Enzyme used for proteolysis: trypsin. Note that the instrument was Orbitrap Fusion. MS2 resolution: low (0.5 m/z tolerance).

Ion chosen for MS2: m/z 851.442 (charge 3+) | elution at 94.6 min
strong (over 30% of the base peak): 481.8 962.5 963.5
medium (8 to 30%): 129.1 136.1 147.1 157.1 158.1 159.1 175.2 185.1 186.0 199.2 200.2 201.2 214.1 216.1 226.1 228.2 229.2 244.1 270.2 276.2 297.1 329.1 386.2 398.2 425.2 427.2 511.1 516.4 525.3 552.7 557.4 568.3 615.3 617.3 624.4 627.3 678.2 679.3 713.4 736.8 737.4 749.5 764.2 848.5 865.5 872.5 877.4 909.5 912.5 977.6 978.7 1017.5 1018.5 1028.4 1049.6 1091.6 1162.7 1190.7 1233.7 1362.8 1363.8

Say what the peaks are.
immonium Y (136.1) | y1-H2O (157.1) | y1 (175.2) | a3 (216.1) | b3-H2O (226.1) | b3 (244.1) | b4-H2O (297.1) | b5 (386.2) | y3 (425.2) | y8²⁺ (481.8) | b12-H2O²⁺ (516.4) | b12²⁺ (525.3) | b14²⁺ (617.3) | y5 (624.4) | b8 (627.3) | y6 (737.4) | y7-NH3 (848.5) | y7 (865.5) | b10 (877.4) | y8 (962.5) | y8 13C (963.5) | b11 (978.7) | b12 (1049.6) | y9 (1091.6) | b13 (1162.7) | y10 (1190.7) | b14 (1233.7) | b15 (1362.8) | b15 13C (1363.8)

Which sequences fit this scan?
{"GDAAAVAAHLTALAEVEPQLAQSYR": 0.99}